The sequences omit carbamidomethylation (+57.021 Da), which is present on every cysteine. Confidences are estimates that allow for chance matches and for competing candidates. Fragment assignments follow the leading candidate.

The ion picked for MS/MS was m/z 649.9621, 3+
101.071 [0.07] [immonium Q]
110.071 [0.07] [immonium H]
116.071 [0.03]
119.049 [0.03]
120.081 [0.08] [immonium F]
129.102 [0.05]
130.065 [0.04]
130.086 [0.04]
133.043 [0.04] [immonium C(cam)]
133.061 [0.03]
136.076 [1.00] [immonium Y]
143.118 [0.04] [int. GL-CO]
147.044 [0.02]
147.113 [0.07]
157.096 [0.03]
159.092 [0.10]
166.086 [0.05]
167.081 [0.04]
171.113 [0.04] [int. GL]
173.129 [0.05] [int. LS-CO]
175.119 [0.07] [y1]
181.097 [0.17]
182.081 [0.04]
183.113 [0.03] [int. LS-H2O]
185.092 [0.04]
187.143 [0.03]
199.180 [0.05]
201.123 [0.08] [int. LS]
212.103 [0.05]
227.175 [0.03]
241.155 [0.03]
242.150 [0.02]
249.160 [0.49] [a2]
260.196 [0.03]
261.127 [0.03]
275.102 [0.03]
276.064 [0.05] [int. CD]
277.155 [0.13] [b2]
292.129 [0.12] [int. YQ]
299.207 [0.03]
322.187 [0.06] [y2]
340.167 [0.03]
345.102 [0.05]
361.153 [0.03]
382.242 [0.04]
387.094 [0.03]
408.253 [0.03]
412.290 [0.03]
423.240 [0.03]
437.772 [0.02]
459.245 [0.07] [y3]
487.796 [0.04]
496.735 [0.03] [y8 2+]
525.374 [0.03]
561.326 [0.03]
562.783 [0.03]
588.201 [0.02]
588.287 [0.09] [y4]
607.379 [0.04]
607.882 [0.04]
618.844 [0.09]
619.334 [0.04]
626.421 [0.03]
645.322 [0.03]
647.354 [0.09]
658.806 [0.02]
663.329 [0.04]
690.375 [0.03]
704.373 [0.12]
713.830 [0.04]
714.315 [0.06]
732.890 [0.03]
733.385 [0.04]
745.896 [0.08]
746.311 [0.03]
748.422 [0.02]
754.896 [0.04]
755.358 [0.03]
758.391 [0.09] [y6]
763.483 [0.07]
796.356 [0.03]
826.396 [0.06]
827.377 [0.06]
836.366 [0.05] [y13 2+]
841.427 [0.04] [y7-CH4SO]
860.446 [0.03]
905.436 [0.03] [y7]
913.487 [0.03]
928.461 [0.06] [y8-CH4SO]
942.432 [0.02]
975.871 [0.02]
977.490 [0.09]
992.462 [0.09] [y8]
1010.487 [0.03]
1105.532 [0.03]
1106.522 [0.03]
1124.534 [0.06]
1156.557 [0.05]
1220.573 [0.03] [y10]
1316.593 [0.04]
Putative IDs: {"YIYQCDLSM(ox)GLEHFR": "98%"}
PTMs: oxidation on M9; Mass error: -0.5 ppm; Backbone bonds with an ion: 9 of 14; Observed mass: 1946.864 Da; Specificity: one end was not made by the enzyme; Order not fixed by the main ion series: Y1-I2, Y3-C5, D6-L7, G10-L11

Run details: Proteolytic enzyme: trypsin. Acquired on Q Exactive HF with HCD.